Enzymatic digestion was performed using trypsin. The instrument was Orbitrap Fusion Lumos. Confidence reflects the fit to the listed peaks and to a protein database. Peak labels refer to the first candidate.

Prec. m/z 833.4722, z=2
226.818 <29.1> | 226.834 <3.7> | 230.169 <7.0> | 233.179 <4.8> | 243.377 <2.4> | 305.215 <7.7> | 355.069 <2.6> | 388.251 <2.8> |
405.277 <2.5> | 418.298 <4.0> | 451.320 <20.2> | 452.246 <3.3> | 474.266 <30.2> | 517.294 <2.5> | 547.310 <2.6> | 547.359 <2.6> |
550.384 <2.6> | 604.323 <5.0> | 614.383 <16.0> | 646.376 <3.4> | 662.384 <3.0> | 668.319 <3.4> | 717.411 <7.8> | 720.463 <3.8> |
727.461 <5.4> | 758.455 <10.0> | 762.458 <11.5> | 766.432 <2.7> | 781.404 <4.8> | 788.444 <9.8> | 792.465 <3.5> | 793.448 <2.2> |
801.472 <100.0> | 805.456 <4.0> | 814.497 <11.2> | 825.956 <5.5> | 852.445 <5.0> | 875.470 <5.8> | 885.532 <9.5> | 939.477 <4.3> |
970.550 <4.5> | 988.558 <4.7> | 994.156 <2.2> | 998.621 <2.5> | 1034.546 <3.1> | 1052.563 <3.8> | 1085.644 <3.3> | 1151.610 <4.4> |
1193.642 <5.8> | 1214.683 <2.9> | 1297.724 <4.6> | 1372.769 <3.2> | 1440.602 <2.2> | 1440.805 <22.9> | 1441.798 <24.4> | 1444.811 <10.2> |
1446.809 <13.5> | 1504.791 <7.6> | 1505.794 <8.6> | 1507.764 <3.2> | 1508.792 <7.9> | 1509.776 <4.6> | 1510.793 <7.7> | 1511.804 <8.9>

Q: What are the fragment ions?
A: 451.320 [y1+], 614.383 [y2+], 727.461 [y3+], 814.497 [y4+], 885.532 [y5+], 998.621 [y6+], 1085.644 [y7+], 1214.683 [y8+], 452.246 [b1+], 668.319 [b3+], 781.404 [b4+], 852.445 [b5+], 939.477 [b6+], 1052.563 [b7+], 517.294 [b2-CH4SO+], 604.323 [b3-CH4SO+], 717.411 [b4-CH4SO+], 788.444 [b5-CH4SO+], 875.470 [b6-CH4SO+], 988.558 [b7-CH4SO+], 1034.546 [b7-H2O+], 801.472 [precursor-CH4SO++], 305.215 [tag ion]

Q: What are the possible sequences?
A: [TMTpro]-M[Oxidation]ESLASLYK[TMTpro]
P(correct): 99%
Close rivals: -

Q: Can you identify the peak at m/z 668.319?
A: That peak, m/z 668.319, is b3+: the first 3 residues (MES), charge 1+.